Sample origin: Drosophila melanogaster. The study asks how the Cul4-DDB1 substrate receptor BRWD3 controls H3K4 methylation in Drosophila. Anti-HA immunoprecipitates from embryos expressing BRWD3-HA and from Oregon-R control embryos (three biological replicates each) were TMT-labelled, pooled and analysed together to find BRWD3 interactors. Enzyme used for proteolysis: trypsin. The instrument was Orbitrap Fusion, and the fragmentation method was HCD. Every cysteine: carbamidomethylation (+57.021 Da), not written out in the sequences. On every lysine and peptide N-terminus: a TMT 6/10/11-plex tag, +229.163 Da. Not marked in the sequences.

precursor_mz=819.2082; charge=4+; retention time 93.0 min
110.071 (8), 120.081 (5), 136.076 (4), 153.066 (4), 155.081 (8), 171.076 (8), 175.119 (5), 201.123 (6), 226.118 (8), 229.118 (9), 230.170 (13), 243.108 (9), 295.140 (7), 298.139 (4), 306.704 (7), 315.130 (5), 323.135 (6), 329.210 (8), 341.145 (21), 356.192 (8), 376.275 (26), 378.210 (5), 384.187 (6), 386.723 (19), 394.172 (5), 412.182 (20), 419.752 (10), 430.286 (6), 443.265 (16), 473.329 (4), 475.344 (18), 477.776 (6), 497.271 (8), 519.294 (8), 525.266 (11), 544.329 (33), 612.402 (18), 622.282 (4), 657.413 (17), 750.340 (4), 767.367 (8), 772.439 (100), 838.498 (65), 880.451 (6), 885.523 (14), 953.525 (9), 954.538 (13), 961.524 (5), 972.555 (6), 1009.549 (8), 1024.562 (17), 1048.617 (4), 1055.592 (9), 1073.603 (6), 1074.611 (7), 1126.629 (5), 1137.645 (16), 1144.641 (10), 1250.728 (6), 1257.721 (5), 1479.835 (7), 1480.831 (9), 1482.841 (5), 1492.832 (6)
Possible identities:
#1 SLNIDLSTALPGADAINQIIADPEHVK (secure)
Monoisotopic mass: 3272.8022 Da | Precursor error: +0.5 ppm | Explained intensity: 75% | Cleavages seen: 19 of 26 | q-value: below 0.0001 | From protein: Proteasomal ubiquitin receptor ADRM1 homolog (Rpn13, Q7K2G1) | Protein positions: 241-267 | Measured neutral mass: 3272.804 Da
Explained peaks: 110.07 = Imm-H; 155.08 = int PG; 201.12 = int LS; 226.12 = int PGA; 229.12 = int ID; 230.17 = tag ion; 243.11 = int NQ; 306.70 = y3^2; 315.13 = int GADA; 341.15 = int PGAD; 356.19 = int INQ; 376.28 = y1; 412.18 = int PGADA; 419.75 = y5^2; 430.29 = b2; 475.34 = y2; 525.27 = int PGADAI; 544.33 = b3; 612.40 = y3; 657.41 = b4; 772.44 = b5; 838.50 = y5; 885.52 = b6; 953.53 = y6; 954.54 = b7-18; 972.56 = b7; 1024.56 = y7; 1055.59 = b8-18; 1073.60 = b8; 1074.61 = b8 M+1; 1126.63 = b9-18; 1137.65 = y8; 1144.64 = b9; 1250.73 = y9; 1257.72 = b10; 1482.84 = b13; 1492.83 = y11